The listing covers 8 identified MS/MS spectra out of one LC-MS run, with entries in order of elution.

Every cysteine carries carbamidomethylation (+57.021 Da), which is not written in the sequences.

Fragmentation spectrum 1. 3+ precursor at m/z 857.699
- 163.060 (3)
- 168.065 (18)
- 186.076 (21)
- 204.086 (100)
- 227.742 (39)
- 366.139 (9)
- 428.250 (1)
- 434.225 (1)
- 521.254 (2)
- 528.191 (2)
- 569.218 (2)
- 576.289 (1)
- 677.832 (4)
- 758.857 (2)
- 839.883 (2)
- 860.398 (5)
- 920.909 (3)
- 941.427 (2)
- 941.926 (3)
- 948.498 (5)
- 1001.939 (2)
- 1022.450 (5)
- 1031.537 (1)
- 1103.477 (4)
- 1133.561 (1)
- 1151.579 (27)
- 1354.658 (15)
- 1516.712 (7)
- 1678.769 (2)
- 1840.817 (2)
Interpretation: ITN(HexNAc4Hex5)VSDATK, probability 0.90
Order not shown by the fragments: I1-V4, D6-K9
Peak annotations: 168.065 = HexNAc-2H2O; 186.076 = HexNAc-H2O; 204.086 = HexNAc; 366.139 = HexHexNAc; 428.250 = b(4); 434.225 = y(4); 521.254 = y(5); 528.191 = Hex2HexNAc; 576.289 = Y1²⁺; 677.832 = Y2²⁺; 758.857 = Y3²⁺; 839.883 = Y4²⁺; 920.909 = Y5²⁺; 948.498 = Y0; 1151.579 = Y1; 1354.658 = Y2; 1516.712 = Y3; 1678.769 = Y4; 1840.817 = Y5

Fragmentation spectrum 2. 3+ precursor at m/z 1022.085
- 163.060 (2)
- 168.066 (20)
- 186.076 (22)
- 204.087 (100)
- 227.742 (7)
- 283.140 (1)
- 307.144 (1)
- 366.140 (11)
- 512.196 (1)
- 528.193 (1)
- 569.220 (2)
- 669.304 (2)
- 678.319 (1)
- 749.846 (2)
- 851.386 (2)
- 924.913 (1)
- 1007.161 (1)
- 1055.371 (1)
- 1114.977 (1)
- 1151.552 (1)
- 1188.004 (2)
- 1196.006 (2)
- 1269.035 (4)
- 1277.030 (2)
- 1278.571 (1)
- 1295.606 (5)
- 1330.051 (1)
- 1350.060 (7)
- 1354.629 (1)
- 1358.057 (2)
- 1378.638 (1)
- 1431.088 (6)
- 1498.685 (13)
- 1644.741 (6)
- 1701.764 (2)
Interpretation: GSPGQTVN(HexNAc4Hex5Fuc1)FTCK, probability 0.90
Order not shown by the fragments: G1-S2, P3-V7, N8-T10, C11-K12
Peak annotations: 168.066 = HexNAc-2H2O; 186.076 = HexNAc-H2O; 204.087 = HexNAc; 283.140 = int(PGQ); 307.144 = y(2); 366.140 = HexHexNAc; 512.196 = HexHexNAcFuc; 528.193 = Hex2HexNAc; 669.304 = y(5); 749.846 = Y1²⁺; 851.386 = Y2²⁺; 1151.552 = y(10); 1295.606 = Y0; 1498.685 = Y1; 1644.741 = Y1+Fuc; 1701.764 = Y2

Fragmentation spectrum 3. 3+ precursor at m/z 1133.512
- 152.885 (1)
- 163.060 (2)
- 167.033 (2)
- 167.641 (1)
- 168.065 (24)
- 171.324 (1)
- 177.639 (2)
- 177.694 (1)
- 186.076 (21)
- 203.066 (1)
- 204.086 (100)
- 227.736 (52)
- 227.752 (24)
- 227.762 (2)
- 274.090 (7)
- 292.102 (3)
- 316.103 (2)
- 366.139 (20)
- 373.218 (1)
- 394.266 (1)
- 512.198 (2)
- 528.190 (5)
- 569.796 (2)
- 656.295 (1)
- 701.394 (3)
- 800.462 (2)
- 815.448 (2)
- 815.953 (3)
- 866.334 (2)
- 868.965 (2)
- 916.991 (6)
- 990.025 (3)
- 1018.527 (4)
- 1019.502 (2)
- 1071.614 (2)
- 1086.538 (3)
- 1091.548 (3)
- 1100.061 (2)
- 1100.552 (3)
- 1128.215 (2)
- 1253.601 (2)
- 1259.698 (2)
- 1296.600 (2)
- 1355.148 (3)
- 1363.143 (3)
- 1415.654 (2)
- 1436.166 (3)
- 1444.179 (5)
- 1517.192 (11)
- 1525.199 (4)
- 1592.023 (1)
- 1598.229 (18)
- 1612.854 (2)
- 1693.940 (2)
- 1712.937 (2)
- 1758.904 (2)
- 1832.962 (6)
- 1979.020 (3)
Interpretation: GKANSTGTLVITNPTR carrying about 1769 Da of N-glycan of unsettled composition, probability 0.90
Peak annotations: 168.065 = HexNAc-2H2O; 186.076 = HexNAc-H2O; 204.086 = HexNAc; 366.139 = HexHexNAc; 373.218 = y(3); 512.198 = HexHexNAcFuc; 528.190 = Hex2HexNAc; 701.394 = y(6); 800.462 = y(7); 815.448 = Y0²⁺; 815.953 = Y0²⁺ isotope; 916.991 = Y1²⁺; 990.025 = Y1+Fuc²⁺; 1018.527 = Y2²⁺; 1071.614 = y(10); 1091.548 = Y2+Fuc²⁺; 1259.698 = y(12); 1832.962 = Y1; 1979.020 = Y1+Fuc

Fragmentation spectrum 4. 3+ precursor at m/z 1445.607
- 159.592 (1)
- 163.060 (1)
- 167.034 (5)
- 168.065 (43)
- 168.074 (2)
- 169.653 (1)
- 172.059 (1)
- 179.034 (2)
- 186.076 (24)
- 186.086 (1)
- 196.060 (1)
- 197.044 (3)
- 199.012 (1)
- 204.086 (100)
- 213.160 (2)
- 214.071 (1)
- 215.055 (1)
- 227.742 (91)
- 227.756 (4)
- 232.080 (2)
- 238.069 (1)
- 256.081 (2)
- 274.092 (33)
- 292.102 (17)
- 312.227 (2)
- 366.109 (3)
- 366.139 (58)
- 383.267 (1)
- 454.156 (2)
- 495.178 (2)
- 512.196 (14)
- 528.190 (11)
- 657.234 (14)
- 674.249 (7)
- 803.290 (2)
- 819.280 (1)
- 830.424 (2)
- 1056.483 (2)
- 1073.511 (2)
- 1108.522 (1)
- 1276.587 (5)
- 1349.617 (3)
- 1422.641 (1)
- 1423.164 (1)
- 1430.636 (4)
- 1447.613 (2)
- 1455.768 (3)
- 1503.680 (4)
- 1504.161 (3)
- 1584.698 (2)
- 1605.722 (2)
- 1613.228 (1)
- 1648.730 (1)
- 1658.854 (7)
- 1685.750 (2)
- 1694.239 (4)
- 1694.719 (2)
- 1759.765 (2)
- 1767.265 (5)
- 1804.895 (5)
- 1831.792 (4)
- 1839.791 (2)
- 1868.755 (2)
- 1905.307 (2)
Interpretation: VLVAPPSEEAN(HexNAc5Hex7Fuc1NeuAc2)TTK isolated at M+1, probability 0.90
Order not shown by the fragments: V1-L2, P5-K14
Peak annotations: 168.065 = HexNAc-2H2O; 186.076 = HexNAc-H2O; 186.086 = int(AN); 204.086 = HexNAc; 213.160 = b(2); 274.092 = NeuAc-H2O; 292.102 = NeuAc; 312.227 = b(3); 366.139 = HexHexNAc; 383.267 = b(4); 512.196 = HexHexNAcFuc; 528.190 = Hex2HexNAc; 657.234 = HexHexNAcNeuAc; 1056.483 = y(10)-NH3; 1073.511 = y(10); 1455.768 = Y0; 1658.854 = Y1; 1804.895 = Y1+Fuc

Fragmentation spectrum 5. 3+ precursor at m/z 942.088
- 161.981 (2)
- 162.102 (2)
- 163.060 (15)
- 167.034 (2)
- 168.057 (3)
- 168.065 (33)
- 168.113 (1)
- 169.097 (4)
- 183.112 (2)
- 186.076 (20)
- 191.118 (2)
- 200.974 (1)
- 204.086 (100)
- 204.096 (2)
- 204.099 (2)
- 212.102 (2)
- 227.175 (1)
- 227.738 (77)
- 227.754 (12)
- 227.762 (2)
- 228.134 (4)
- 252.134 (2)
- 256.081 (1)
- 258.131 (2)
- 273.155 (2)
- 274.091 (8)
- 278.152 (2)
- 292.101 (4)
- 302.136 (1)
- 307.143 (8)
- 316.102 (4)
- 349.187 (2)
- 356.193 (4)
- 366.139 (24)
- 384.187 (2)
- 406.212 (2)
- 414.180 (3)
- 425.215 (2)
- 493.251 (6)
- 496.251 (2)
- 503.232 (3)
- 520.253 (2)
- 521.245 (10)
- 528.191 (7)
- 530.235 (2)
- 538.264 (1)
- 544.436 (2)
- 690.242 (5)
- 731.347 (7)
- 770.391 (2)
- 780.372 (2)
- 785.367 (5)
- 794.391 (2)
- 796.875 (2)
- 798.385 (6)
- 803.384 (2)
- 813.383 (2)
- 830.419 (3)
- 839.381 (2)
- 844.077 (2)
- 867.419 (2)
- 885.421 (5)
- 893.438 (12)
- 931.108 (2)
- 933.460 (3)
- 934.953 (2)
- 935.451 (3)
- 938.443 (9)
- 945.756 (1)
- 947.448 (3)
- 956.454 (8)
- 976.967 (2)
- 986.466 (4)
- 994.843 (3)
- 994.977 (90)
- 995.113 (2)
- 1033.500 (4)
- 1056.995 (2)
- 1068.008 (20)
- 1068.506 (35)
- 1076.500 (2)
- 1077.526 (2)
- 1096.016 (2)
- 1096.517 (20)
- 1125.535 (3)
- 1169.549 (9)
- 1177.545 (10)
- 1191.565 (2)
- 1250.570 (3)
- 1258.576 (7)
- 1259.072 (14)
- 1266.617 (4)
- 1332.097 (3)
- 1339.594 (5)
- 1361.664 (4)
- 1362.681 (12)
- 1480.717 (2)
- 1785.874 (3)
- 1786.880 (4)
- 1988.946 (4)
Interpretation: LNQASFHSAPNVNVCK, glycosylated (about 1038 Da of glycan, composition uncertain), probability 0.90
Peak annotations: 168.065 = HexNAc-2H2O; 169.097 = int(AP); 186.076 = HexNAc-H2O; 204.086 = HexNAc; 212.102 = int(PN); 228.134 = b(2); 307.143 = y(2); 356.193 = b(3); 366.139 = HexHexNAc; 406.212 = y(3); 425.215 = int(PNVN); 496.251 = b(5)-H2O; 503.232 = y(4)-NH3; 520.253 = y(4); 528.191 = Hex2HexNAc; 731.347 = Y2³⁺; 770.391 = a(7); 780.372 = b(7)-H2O; 785.367 = Y3³⁺; 798.385 = b(7); 813.383 = y(7)-NH3; 830.419 = y(7); 839.381 = Y4³⁺; 867.419 = b(8)-H2O; 885.421 = b(8); 893.438 = Y0²⁺; 938.443 = b(9)-H2O; 956.454 = b(9); 994.977 = Y1²⁺; 1068.008 = Y1+Fuc²⁺; 1068.506 = Y1+Fuc²⁺ isotope; 1096.517 = Y2²⁺; 1125.535 = y(10); 1169.549 = Y2+Fuc²⁺; 1177.545 = Y3²⁺; 1258.576 = Y4²⁺; 1259.072 = Y4²⁺ isotope; 1266.617 = b(12); 1339.594 = Y5²⁺; 1785.874 = Y0; 1786.880 = Y0 isotope; 1988.946 = Y1

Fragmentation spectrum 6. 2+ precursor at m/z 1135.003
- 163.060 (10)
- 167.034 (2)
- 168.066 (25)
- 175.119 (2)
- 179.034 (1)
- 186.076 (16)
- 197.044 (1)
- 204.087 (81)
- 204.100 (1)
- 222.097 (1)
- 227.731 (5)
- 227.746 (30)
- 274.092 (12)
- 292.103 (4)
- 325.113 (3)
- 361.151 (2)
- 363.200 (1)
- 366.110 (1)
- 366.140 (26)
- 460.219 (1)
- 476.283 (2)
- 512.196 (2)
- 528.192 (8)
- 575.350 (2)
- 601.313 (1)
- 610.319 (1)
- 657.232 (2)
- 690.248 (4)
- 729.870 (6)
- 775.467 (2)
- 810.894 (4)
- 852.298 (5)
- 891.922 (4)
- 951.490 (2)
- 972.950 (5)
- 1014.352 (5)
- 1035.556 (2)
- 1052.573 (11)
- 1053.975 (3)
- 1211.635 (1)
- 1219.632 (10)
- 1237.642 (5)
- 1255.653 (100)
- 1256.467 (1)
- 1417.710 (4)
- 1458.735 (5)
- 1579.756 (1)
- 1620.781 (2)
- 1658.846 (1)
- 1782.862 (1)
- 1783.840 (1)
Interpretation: NYTVVLSTR with an N-glycan of about 1216 Da, composition not settled, probability 0.90
Peak annotations: 168.066 = HexNAc-2H2O; 175.119 = y(1); 186.076 = HexNAc-H2O; 204.087 = HexNAc; 361.151 = b(3)-H2O; 363.200 = y(3); 366.140 = HexHexNAc; 460.219 = b(4)-H2O; 476.283 = y(4); 528.192 = Hex2HexNAc; 575.350 = y(5); 729.870 = Y2²⁺; 775.467 = y(7); 810.894 = Y3²⁺; 891.922 = Y4²⁺; 972.950 = Y5²⁺; 1052.573 = Y0; 1255.653 = Y1; 1458.735 = Y2; 1620.781 = Y3

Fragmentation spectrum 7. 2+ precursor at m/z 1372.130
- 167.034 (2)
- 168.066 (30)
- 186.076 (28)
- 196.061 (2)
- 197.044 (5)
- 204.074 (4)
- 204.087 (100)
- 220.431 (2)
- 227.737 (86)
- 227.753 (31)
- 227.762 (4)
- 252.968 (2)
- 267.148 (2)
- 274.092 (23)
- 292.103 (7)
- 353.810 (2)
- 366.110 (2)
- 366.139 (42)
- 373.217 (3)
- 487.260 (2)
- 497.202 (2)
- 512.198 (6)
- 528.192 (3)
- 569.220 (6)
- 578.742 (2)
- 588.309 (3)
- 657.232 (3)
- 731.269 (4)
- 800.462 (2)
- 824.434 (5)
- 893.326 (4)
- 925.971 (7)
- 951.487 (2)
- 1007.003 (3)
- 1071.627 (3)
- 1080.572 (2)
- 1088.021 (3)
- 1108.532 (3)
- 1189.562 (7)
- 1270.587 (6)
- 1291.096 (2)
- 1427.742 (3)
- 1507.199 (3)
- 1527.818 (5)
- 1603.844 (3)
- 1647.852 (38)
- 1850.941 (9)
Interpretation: ANSTGTLVITNPTR with an N-glycan of about 1298 Da, composition not settled, probability 0.90
Peak annotations: 168.066 = HexNAc-2H2O; 186.076 = HexNAc-H2O; 204.087 = HexNAc; 366.139 = HexHexNAc; 373.217 = y(3); 487.260 = y(4); 528.192 = Hex2HexNAc; 588.309 = y(5); 800.462 = y(7); 824.434 = Y1²⁺; 925.971 = Y2²⁺; 1007.003 = Y3²⁺; 1088.021 = Y4²⁺; 1647.852 = Y1; 1850.941 = Y2

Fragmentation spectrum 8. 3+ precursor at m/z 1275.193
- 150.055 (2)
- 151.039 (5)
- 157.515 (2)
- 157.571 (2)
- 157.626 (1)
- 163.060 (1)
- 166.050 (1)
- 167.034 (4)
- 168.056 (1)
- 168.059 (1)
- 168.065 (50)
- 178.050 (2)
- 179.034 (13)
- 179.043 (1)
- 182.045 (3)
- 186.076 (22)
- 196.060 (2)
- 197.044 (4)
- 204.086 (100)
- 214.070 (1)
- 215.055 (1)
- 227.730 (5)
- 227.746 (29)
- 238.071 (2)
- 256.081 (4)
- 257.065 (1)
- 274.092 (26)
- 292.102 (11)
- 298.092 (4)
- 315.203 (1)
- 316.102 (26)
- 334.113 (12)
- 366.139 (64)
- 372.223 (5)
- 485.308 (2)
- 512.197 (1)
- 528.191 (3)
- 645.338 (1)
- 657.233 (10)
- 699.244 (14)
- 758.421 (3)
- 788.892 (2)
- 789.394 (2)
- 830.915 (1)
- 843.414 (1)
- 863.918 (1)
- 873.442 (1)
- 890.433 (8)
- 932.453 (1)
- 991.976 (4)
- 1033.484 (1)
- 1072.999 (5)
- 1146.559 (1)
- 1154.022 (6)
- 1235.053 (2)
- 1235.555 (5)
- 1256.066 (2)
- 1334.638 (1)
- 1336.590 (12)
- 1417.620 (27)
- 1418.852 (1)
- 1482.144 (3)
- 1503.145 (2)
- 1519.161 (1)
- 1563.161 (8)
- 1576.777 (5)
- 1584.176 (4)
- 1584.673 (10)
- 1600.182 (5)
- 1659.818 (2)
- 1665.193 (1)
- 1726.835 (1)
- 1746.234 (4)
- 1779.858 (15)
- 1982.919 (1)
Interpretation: KNSTLCDLCIGPAK with an N-glycan of about 2246 Da, composition not settled, taking the precursor as the M+1 isotope peak, probability 0.90
Peak annotations: 168.065 = HexNAc-2H2O; 186.076 = HexNAc-H2O; 204.086 = HexNAc; 274.092 = NeuAc-H2O; 292.102 = NeuAc; 315.203 = y(3); 366.139 = HexHexNAc; 372.223 = y(4); 485.308 = y(5); 528.191 = Hex2HexNAc; 645.338 = y(6); 657.233 = HexHexNAcNeuAc; 758.421 = y(7); 788.892 = Y0²⁺; 789.394 = Y0²⁺ isotope; 873.442 = y(8); 890.433 = Y1²⁺; 932.453 = b(8); 991.976 = Y2²⁺; 1033.484 = y(9); 1072.999 = Y3²⁺; 1146.559 = y(10); 1154.022 = Y4²⁺; 1235.053 = Y5²⁺; 1235.555 = Y5²⁺ isotope; 1334.638 = y(12); 1576.777 = Y0; 1779.858 = Y1; 1982.919 = Y2

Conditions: Cleaved with trypsin. Fragmentation = HCD.